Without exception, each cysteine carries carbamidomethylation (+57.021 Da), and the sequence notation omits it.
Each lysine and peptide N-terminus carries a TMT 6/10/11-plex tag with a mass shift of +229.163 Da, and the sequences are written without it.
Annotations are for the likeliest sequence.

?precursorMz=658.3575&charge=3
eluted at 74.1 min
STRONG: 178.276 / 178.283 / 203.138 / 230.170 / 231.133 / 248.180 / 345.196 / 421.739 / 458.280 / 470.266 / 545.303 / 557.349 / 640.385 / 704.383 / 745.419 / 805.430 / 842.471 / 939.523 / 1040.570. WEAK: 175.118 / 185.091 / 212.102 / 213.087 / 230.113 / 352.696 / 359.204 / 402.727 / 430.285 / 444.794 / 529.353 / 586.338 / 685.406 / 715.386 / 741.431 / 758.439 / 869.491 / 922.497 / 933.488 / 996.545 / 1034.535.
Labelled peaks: 175.118 (y1) | 359.204 (y3) | 545.303 (y5) | 745.419 (y7) | 842.471 (y8) | 421.739 (y8++) | 939.523 (y9) | 470.266 (y9++) | 1040.570 (y10) | 345.196 (b1) | 458.280 (b2) | 557.349 (b3) | 704.383 (b4) | 805.430 (b5) | 933.488 (b6) | 1034.535 (b7) | 922.497 (y9-NH3) | 640.385 (b4-CH4SO) | 741.431 (b5-CH4SO) | 869.491 (b6-CH4SO) | 430.285 (a2) | 529.353 (a3) | 185.091 (internal-PS) | 212.102 (internal-TQ-H2O) | 230.113 (internal-TQ) | 230.170 (tag ion)
Ranking:
1. DIVM[+15.9949]TQTPPSLSVSPR | 99%
Modified residues: oxidation on M4 | Calculated monoisotopic mass: 1972.0502 Da | Mass error: +0.2 ppm | Matched intensity: 78% | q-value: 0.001 | Precursor neutral mass: 1972.051 Da | Order not shown by the fragments: S10-L11, S12-V13, S14-P15

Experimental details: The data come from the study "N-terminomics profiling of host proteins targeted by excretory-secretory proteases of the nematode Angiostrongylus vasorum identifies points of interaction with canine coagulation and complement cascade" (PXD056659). The study covers Canis lupus familiaris and Angiostrongylus vasorum. The sample: material: plasma (citrate); health: healthy; tmt channels: Angiostrongylus vasorum ESP-treated and PBS control, 5 dogs each; extract: post-polymer N-terminal peptides (TAILS). Peptides were produced with trypsin as the protease. Spectra from Orbitrap Fusion Lumos, fragmentation method HCD.